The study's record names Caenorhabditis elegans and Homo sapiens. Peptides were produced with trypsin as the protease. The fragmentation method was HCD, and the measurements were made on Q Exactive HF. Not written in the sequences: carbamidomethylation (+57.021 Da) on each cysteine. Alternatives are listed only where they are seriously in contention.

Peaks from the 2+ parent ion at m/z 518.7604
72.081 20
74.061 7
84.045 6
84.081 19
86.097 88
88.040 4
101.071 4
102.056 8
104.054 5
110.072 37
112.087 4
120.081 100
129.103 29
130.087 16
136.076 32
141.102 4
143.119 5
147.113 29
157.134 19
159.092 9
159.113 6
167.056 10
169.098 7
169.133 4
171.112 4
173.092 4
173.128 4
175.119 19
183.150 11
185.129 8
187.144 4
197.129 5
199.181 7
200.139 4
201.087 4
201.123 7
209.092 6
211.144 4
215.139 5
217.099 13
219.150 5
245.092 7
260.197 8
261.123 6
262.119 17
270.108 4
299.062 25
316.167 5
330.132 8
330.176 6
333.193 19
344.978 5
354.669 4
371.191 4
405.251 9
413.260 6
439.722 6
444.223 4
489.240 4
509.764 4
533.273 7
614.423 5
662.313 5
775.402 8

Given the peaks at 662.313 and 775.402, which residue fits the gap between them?
That is a gap of 113.089, so it matches leucine or isoleucine (L/I) (residue mass 113.084).

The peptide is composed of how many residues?
The peptide is 8 residues long.

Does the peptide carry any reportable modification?
No reportable modification.

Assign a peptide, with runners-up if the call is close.
FNLEAEWK (prob. 98%)

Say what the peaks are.
imm E-H2O 84.045
imm K-NH3 84.081
imm L/I 86.097
imm E 102.056
imm F 120.081
y1-H2O 129.103
y1-NH3 130.087
y1 147.113
imm W 159.092
int(EA-CO) 173.092
int(EA) 201.087
b2-NH3 245.092
b2 262.119
y2-NH3 316.167
int(EAE) 330.132
y2 333.193
y3-H2O 444.223
y4 533.273
y5 662.313
y6 775.402

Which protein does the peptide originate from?
Dynamin-like GTPase OPA1, mitochondrial (eat-3, Q18965, Caenorhabditis elegans), residues 571 to 578.

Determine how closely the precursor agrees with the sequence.
The calculated value is m/z 518.7585, and the resulting error is +3.6 ppm.

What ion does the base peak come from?
The peak at m/z 120.081 is assigned to imm F, which represents the immonium ion of phenylalanine.